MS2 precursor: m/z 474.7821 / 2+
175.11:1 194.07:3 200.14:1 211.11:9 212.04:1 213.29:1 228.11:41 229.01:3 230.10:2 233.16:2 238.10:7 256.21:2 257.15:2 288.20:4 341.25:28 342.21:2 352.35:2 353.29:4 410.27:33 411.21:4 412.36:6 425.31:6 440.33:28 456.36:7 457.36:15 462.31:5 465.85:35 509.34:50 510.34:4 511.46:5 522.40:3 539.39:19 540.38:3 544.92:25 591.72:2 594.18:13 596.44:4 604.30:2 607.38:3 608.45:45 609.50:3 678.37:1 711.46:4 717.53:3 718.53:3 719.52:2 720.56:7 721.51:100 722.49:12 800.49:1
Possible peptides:
1. VQLVVGDGR[Label:13C(6)], 99%
Modified residues: a heavy SILAC label on R9
Molecular formula: C34[13C]6H71N13O13
Explained intensity: 80%
Cleavages seen: 7 of 8
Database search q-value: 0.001
Residues whose order the peaks leave open: G8-R9
Peak annotations: a2 at 200.14, b2-NH3 at 211.11, b2 at 228.11, y2 at 238.10, b3 at 341.25, y3 at 353.29, y4 at 410.27, y4+i at 411.21, a4 at 412.36, y8²⁺ at 425.31, b4 at 440.33, prec-H2O²⁺ at 465.85, y5 at 509.34, y5+i at 510.34, a5 at 511.46, b5-NH3 at 522.40, b5 at 539.39, b5+i at 540.38, b6 at 596.44, y6 at 608.45, y6+i at 609.50, b7 at 711.46, y7 at 721.51, y7+i at 722.49

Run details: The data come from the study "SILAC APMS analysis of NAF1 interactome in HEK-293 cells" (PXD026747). The sample was obtained from Homo sapiens. Sample conditions: strain: Flp-In T-REx 293; material: cells; time: 3 h induction. The proteins underwent trypsin digestion. MS instrument: LTQ Orbitrap Elite. Fragment tolerance: 0.5 m/z.